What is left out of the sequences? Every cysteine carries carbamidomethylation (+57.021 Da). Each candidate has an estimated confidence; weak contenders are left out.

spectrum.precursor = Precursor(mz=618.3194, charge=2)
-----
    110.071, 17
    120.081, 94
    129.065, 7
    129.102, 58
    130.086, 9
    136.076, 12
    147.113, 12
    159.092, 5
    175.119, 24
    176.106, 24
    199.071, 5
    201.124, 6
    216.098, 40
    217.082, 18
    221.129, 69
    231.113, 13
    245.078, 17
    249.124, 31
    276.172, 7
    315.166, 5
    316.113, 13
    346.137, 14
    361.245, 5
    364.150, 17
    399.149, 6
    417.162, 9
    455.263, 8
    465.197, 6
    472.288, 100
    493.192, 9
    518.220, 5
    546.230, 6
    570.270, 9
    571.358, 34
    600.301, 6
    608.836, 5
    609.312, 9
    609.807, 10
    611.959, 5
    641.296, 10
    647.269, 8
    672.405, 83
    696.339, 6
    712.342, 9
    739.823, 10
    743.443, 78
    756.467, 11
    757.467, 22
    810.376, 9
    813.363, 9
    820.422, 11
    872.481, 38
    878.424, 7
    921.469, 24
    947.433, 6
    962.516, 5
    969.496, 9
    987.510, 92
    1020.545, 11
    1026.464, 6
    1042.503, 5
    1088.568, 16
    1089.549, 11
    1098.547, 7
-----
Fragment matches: 175.12: y1 +R; 472.29: y4 +PTV; 571.36: y5 +V; 672.41: y6 +T; 743.44: y7 +A; 872.48: y8 +E; 987.51: y9 +D; 1088.57: y10 +T; 249.12: b2 +FT; 364.15: b3 +D; 493.19: b4 +E; 455.26: y4-17; 969.50: y9-18; 231.11: b2-18; 346.14: b3-18; 647.27: b6-18; 221.13: a2; 465.20: a4; 609.31: precursor-18^2; 609.81: precursor-17^2; 199.07: int(TD-18); 201.12: int(TV); 217.08: int(TD); 245.08: int(DE); 316.11: int(DEA); 417.16: int(TDEA); 120.08: imm(F)
Call: FTDEATVPTVR
Estimated confidence: almost certain
Modifications: none
Monoisotopic mass: 1234.6194 Da
Matched intensity: 67%
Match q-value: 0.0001
Neutral mass: 1234.624 Da

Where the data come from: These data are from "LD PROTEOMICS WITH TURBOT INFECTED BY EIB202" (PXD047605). The biological material was derived from Scophthalmus maximus. Experimental condition: material: liver lipid droplets; time: 48 hours post-injection; treatment: PBS injection (control). The protein sample was treated with trypsin for digestion. Instrument = Q Exactive HF; fragmentation = HCD.